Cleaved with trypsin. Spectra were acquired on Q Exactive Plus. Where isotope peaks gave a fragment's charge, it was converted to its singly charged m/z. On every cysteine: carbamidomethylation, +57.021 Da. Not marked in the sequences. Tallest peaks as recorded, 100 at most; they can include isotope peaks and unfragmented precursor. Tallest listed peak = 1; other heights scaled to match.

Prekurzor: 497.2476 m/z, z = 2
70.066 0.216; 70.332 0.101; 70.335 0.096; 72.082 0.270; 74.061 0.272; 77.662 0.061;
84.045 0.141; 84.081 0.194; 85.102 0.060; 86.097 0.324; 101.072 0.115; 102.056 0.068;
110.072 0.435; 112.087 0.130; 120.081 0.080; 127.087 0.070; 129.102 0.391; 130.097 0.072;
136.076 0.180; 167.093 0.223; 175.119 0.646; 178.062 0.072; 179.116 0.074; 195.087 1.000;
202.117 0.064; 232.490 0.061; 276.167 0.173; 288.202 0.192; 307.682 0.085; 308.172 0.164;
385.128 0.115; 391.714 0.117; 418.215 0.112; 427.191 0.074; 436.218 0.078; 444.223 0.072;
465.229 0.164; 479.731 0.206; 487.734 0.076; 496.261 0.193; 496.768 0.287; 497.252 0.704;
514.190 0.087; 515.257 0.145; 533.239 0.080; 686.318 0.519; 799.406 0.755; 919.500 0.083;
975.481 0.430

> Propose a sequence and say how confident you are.
GHLGNAPGDR 99%

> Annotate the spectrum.
70.066 is immonium P; 86.097 is immonium L/I; 110.072 is immonium H; 112.087 is immonium R-NH3; 167.093 is a2; 175.119 is y1; 195.087 is b2; 308.172 is b3; 427.191 is y4-NH3; 444.223 is y4; 515.257 is y5; 686.318 is y7; 799.406 is y8

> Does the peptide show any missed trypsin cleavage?
No missed cleavages.

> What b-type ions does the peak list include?
b2 and b3.

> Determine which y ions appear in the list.
y1, y4, y5, y7 and y8.